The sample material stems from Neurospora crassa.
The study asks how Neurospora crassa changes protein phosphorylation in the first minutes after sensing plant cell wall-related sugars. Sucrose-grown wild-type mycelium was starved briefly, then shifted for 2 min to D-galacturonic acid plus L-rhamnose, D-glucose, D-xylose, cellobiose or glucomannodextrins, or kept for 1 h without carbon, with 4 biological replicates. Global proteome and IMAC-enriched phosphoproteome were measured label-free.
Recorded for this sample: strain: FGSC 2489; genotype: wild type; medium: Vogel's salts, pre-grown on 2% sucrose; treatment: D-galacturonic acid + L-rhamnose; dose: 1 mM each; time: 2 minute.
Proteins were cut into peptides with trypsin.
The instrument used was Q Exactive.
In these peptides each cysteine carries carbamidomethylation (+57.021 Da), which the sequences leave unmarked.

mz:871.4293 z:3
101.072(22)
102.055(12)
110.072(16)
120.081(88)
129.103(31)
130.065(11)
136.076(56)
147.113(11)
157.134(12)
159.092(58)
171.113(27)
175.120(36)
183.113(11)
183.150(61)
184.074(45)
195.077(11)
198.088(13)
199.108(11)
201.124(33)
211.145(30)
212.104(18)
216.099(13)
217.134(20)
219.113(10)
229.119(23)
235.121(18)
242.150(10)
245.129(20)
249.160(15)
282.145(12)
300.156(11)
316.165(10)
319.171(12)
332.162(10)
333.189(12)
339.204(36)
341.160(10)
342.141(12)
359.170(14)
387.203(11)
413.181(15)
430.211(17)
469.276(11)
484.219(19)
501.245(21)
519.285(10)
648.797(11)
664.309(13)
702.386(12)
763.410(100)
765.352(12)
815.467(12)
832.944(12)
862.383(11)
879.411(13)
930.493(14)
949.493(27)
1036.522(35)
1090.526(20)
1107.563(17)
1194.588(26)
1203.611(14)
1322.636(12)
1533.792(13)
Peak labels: 175.120 y1 +R, 702.386 y6, 815.467 y7 +I, 930.493 y8 +D, 1090.526 y9 +C, 1203.611 y10 +L, 229.119 b2 +EV, 648.797 b11++, 102.055 a1, 201.124 a2, 110.072 Imm-H
Ranking:
- EVVKHDCVEEAILCDIDEAVIR (good)
Modified residues: only the fixed ones; Formula: C110H182N30O39S2; Calculated mass: 2611.2622 Da; Explained intensity: 15%; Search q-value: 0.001; Species: Neurospora crassa; Measured neutral mass: 2611.266 Da; Order not fixed by the main ion series: E1-V2, V3-A11, D17-I21